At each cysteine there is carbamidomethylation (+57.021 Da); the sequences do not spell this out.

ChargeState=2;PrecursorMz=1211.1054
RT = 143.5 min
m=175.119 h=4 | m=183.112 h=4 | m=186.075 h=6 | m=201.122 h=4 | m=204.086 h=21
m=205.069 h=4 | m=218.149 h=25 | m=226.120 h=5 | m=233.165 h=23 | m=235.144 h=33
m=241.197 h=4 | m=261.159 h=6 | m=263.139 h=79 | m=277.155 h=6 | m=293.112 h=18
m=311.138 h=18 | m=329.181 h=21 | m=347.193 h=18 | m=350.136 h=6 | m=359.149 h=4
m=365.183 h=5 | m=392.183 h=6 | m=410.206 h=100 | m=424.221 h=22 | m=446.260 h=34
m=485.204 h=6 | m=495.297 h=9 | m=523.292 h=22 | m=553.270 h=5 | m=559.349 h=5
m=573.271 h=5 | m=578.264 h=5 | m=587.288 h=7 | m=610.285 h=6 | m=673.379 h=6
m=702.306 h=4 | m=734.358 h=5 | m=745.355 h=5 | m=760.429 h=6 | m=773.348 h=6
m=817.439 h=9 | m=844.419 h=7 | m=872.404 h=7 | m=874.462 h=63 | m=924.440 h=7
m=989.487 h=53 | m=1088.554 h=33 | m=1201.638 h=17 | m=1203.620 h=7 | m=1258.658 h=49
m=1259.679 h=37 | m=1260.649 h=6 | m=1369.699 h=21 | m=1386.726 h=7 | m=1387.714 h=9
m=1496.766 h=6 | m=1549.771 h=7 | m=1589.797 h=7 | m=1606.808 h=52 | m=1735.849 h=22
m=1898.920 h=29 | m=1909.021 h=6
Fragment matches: 410.206: b3; 263.139: b2; 874.462: y9; 989.487: y10; 1606.808: y16; 1258.658: y13; 446.260: y4; 235.144: a2; 1088.554: y11; 1898.920: y18; 218.149: y2; 233.165: internal FI-28; 1735.849: y17; 424.221: internal YFI; 523.292: b4; 329.181: y3-18; 1369.699: y14-17; 347.193: y3; 293.112: internal YE; 311.138: internal YF; 1201.638: y12; 495.297: a4; 817.439: y8; 1589.797: y16-17; 1386.726: y14; 587.288: internal YFIY; 1549.771: y15; 350.136: internal YEG; 261.159: internal FI; 673.379: y6; 277.155: internal IY; 559.349: y5; 201.122: y2-17
Match: VYFIYEGYQGLVDGGSNIVEAK
ID confidence: almost certain, 99%
Modifications: none
Elemental formula: C112H165N25O35
Monoisotopic mass: 2420.1900 Da
Error: +2.6 ppm
Share of listed intensity explained: 80%
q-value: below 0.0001
Species: Mus musculus
Measured neutral mass: 2420.196 Da

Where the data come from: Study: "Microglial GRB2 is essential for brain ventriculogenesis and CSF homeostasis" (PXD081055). The sample comes from Mus musculus. Sample conditions: material: whole brain; genotype: microglia-specific Grb2 knockout (Cx3cr1-Cre Grb2 fl/fl); health: hydrocephalus. Proteins were digested with trypsin. Recorded with HCD fragmentation (instrument: Q Exactive Plus).